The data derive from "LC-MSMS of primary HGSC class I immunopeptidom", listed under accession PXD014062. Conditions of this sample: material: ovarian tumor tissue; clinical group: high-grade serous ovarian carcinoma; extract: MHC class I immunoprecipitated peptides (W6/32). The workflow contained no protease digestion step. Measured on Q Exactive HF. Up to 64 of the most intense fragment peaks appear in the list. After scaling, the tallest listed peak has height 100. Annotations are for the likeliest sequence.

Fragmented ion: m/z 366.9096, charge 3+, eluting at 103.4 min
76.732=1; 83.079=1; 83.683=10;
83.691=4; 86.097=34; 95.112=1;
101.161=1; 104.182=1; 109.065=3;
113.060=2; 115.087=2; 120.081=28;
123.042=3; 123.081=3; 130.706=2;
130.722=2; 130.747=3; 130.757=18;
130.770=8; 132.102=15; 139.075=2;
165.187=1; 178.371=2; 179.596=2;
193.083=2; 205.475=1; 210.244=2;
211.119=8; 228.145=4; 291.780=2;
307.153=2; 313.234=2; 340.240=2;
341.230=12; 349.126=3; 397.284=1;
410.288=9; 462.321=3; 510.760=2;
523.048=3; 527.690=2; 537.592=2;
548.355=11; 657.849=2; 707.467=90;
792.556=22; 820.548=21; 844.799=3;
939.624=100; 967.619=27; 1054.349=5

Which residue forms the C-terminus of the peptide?
Leucine or isoleucine, symbol L/I.

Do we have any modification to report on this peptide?
No, none.

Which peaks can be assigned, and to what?
132.10  y1 +L
548.36  y4 +RLF
228.15  b2 +AR
341.23  b3 +L
707.47  b6 +PLR
820.55  b7 +L
967.62  b8 +F
211.12  b2-17
313.23  a3
792.56  a7
939.62  a8
86.10  imm. L/I
120.08  imm. F

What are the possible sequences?
ARLPLRLFL (prob. 0.99)